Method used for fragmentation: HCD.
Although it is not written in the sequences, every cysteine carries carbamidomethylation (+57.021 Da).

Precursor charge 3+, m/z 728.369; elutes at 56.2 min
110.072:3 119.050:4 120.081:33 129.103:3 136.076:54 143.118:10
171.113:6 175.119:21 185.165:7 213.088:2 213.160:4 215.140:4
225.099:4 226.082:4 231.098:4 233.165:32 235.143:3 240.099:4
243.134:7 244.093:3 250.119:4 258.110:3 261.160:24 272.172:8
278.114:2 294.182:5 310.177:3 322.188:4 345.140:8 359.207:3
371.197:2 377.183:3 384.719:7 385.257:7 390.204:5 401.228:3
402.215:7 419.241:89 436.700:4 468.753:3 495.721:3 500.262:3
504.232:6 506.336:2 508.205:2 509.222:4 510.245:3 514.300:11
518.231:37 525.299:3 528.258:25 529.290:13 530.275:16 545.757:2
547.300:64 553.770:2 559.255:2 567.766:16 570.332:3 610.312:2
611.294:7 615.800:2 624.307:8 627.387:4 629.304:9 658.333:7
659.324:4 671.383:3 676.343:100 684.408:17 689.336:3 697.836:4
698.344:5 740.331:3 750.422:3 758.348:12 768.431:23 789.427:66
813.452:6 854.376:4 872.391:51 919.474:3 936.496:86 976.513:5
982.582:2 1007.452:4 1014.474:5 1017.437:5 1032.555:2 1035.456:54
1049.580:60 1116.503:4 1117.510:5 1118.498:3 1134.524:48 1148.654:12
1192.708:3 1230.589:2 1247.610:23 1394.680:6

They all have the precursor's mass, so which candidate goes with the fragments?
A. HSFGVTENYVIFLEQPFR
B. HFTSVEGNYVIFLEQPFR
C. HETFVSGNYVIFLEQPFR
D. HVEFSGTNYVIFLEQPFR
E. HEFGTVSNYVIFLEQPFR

HSFGVTENYVIFLEQPFR, choice A.

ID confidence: 99%
Marked peaks: 110.072 = immonium H | 120.081 = immonium F | 136.076 = immonium Y | 175.119 = y1 | 185.165 = int. VI-CO | 213.088 = int. TE-H2O | 213.160 = int. VI | 215.140 = int. LE-CO | 225.099 = b2 | 226.082 = int. EN-H2O | 231.098 = int. TE | 233.165 = int. IF-CO | 240.099 = int. EQ-H2O | 243.134 = int. LE | 244.093 = int. EN | 250.119 = int. NY-CO | 258.110 = int. EQ | 261.160 = int. IF | 278.114 = int. NY | 322.188 = y2 | 345.140 = int. TEN | 377.183 = int. NYV | 390.204 = int. FLE | 401.228 = y3-H2O | 402.215 = y3-NH3 | 419.241 = y3 | 436.700 = b8++ | 468.753 = y7++ | 500.262 = a5 | 508.205 = int. TENY | 509.222 = b9-H2O++ | 510.245 = b5-H2O | 518.231 = b9++ | 525.299 = y8++ | 528.258 = b5 | 529.290 = y4-H2O | 530.275 = y4-NH3 | 547.300 = y4 | 559.255 = b10-NH3++ | 567.766 = b10++ | 611.294 = b6-H2O | 615.800 = b11-NH3++ | 624.307 = b11++ | 629.304 = b6 | 658.333 = y5-H2O | 676.343 = y5 | 697.836 = b12++ | 758.348 = b7 | 789.427 = y6 | 854.376 = b8-H2O | 872.391 = b8 | 919.474 = y7-NH3 | 936.496 = y7 | 1017.437 = b9-H2O | 1032.555 = y8-NH3 | 1035.456 = b9 | 1049.580 = y8 | 1134.524 = b10 | 1148.654 = y9 | 1230.589 = b11-NH3 | 1247.610 = b11 | 1394.680 = b12